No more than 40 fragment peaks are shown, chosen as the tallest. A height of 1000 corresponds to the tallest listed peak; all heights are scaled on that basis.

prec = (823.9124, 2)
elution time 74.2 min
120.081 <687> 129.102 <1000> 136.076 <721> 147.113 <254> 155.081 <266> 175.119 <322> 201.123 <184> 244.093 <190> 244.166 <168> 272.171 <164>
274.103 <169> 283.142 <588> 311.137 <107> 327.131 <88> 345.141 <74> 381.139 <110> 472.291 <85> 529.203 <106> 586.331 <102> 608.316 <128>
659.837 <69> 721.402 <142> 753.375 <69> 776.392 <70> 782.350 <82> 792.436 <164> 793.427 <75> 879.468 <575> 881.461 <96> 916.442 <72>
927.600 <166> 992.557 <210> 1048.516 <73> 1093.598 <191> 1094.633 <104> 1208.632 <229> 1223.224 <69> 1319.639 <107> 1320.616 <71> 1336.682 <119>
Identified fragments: y1 +R 175.119 | y5 608.316 | y6 +L 721.402 | y7 +A 792.436 | y8 +S 879.468 | y9 +I 992.557 | y10 +T 1093.598 | y11 +D 1208.632 | y12 +Q 1336.682 | b2 +FY 311.137 | y12-NH3 1319.639 | y12-H2O++ 659.837 | a2 283.142 | IS internal 201.123 | QD internal 244.093 | QDT-H2O internal 327.131 | QDT internal 345.141 | imm F 120.081 | imm Y 136.076
Assignment: FYQDTISALNFTAR [confident]
Molecular formula: C75H111N19O23
Calculated mass: 1645.8100 Da
Error: +0.1 ppm
Cleavages seen: 9 of 13
Protein: Kinesin-like protein KIF22 (Kif22, Q3V300)
Protein positions: 346-359
Species: Mus musculus
Neutral mass: 1645.810 Da
Order not shown by the fragments: F1-Y2, N10-A13

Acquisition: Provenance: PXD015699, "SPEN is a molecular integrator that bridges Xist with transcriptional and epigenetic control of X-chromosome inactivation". Derived from Mus musculus. Conditions of this sample: material: nuclear extract; extract: GFP-trap immunoprecipitate. Cleaved with trypsin. Acquired on Q Exactive HF-X with HCD.